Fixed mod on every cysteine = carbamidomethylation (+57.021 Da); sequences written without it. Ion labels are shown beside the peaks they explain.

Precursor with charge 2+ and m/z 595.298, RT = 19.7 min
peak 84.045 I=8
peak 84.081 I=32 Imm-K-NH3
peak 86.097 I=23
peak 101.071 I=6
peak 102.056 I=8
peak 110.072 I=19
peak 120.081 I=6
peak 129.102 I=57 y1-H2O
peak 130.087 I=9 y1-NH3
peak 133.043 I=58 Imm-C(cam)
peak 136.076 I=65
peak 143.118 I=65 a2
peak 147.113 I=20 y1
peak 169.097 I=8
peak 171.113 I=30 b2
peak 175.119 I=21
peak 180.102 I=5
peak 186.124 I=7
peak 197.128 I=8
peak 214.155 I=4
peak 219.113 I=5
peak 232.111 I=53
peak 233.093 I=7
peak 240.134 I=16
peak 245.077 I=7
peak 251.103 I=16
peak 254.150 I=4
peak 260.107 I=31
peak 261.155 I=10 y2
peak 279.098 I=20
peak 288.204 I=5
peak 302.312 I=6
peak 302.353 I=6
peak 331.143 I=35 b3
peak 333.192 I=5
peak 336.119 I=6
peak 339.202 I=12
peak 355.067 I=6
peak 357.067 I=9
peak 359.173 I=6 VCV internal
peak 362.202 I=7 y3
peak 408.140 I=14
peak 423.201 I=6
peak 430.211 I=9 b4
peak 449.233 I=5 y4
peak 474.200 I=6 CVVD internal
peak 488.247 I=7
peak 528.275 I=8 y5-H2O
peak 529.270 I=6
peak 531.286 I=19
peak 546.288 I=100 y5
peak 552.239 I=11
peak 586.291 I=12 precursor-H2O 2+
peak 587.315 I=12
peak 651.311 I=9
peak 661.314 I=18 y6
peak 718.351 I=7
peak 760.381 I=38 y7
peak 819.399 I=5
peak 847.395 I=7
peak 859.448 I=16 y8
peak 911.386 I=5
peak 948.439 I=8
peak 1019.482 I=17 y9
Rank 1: AVCVVDPSTNK
Probability: 99%
PTMs: only the fixed ones
Chemical formula: C49H84N14O18S
Bonds covered: 9 of 10
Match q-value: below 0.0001
Protein: inorganic diphosphatase (QR46_0271, A0A132P034)
Protein positions: 383-393
Taxon: Giardia duodenalis
Observed mass: 1188.581 Da

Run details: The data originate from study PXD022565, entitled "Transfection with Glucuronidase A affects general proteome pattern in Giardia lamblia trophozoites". The sample material stems from Giardia duodenalis assemblage B. Sample details: strain: WBC6; material: trophozoites; genotype: wild type (untransfected); medium: modified TYI-S-33. Peptides were produced with trypsin as the protease. Fragment spectra were generated by HCD and measured on Q Exactive HF.